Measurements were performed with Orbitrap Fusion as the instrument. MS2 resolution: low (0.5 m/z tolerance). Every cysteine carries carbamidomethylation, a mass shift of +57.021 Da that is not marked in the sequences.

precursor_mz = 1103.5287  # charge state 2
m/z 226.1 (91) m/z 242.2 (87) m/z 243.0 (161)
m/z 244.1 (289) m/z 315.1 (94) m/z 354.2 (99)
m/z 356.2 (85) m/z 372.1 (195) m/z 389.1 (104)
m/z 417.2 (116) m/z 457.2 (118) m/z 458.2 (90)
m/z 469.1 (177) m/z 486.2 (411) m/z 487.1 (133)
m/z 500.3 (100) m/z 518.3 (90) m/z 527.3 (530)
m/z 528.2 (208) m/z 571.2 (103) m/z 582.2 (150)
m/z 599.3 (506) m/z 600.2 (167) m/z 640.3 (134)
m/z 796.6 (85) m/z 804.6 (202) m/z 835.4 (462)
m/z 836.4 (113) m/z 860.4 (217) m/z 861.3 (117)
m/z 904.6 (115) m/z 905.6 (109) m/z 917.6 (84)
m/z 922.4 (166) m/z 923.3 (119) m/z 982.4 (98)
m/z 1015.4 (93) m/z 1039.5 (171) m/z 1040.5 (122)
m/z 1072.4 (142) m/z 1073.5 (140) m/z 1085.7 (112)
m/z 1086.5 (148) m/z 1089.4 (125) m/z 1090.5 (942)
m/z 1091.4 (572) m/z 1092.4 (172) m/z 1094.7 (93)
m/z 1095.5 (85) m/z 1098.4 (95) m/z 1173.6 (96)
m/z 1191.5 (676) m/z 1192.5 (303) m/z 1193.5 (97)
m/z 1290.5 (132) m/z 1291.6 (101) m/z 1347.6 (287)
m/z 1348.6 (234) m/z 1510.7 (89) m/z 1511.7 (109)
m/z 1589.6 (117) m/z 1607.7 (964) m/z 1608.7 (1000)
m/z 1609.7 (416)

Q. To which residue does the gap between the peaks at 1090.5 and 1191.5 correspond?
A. The step is 101.0; threonine (T) has residue mass 101.0 and matches it.

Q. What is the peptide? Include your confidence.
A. DQQNLPYGVTPASPSGHSQGR(+10)
Certainty: high

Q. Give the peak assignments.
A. 226.1 = b2-H2O; 242.2 = y2; 244.1 = b2; 354.2 = b3-H2O; 372.1 = b3; 457.2 = y4; 469.1 = b4-NH3; 486.2 = b4; 487.1 = b4 isotope; 571.2 = a5; 582.2 = b5-NH3; 599.3 = b5; 600.2 = b5 isotope; 804.6 = y16^2; 835.4 = y8; 836.4 = y8 isotope; 922.4 = y9; 923.3 = y9 isotope; 1015.4 = b9; 1090.5 = y11; 1091.4 = y11 isotope; 1094.7 = p-H2O^2; 1098.4 = b10-H2O; 1191.5 = y12; 1192.5 = y12 isotope; 1290.5 = y13; 1291.6 = y13 isotope; 1347.6 = y14; 1348.6 = y14 isotope; 1510.7 = y15; 1607.7 = y16; 1608.7 = y16 isotope

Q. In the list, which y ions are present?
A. y2, y4, y8, y9, y11, y12, y13, y14, y15 and y16.